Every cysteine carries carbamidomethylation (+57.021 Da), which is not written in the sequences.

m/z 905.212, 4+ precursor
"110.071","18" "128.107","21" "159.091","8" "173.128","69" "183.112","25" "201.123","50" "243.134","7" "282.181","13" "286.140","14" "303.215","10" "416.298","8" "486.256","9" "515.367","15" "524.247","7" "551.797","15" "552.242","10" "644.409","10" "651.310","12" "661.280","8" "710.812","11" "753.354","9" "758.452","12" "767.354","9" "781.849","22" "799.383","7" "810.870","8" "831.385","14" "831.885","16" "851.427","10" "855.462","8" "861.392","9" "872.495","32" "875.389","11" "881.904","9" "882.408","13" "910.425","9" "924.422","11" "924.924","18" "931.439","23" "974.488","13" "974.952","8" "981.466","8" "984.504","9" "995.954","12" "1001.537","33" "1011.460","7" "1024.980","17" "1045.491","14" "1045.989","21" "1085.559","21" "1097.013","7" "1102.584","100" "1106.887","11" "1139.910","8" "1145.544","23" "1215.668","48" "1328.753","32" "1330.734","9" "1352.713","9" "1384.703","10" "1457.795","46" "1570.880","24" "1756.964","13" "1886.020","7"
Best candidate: VTVGEVEHPM(ox)TEAHSIQWIELITENNEVLRK
Estimated confidence: 99%
Modifications: oxidation on M10
Chemical formula: C158H253N43O52S
Share of listed intensity explained: 67%
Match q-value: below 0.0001
Neutral mass: 3616.819 Da
Residues the ladder does not order: V1-T2, G4-E5, V6-H8, P9-H14, I16-Q17, R30-K31
Fragment assignments: 303.215 [y2]; 416.298 [y3]; 515.367 [y4]; 644.409 [y5]; 758.452 [y6]; 872.495 [y7]; 1001.537 [y8]; 1102.584 [y9]; 551.797 [y9++]; 1215.668 [y10]; 1328.753 [y11]; 1457.795 [y12]; 1570.880 [y13]; 1756.964 [y14]; 1106.887 [y28+++]; 1139.910 [y29+++]; 201.123 [b2]; 486.256 [b5]; 851.427 [b8]; 767.354 [b14++]; 810.870 [b15++]; 931.439 [b17++]; 1145.544 [b20++]; 855.462 [y7-NH3]; 984.504 [y8-NH3]; 1085.559 [y9-NH3]; 183.112 [b2-H2O]; 282.181 [b3-H2O]; 173.128 [a2]; 243.134 [internal IE]; 286.140 [internal VGE]; 110.071 [imm H]; 159.091 [imm W]

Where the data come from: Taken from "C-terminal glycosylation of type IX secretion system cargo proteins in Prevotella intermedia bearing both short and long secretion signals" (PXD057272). The sample was taken from Prevotella intermedia ATCC 25611 = DSM 20706. The study characterises C-terminal glycosylation and signal cleavage of type IX secretion system cargo proteins in Prevotella intermedia, which carry short or long C-terminal signal domains. Membrane and outer membrane vesicle fractions were partially deglycosylated, separated by SDS-PAGE into gel segments and analysed by LC-MS/MS; culture fluid proteins below 10 kDa were analysed to locate cleavage sites. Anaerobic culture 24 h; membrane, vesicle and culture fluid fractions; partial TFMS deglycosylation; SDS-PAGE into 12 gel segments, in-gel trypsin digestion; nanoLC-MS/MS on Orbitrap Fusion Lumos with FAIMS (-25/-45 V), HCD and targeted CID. Sample conditions: strain: ATCC 25611; medium: brain-heart infusion and tryptic soy broth with hemin, vitamin K and cysteine; time: 24 h growth. enzyme=trypsin. The instrument in this experiment was Orbitrap Fusion Lumos.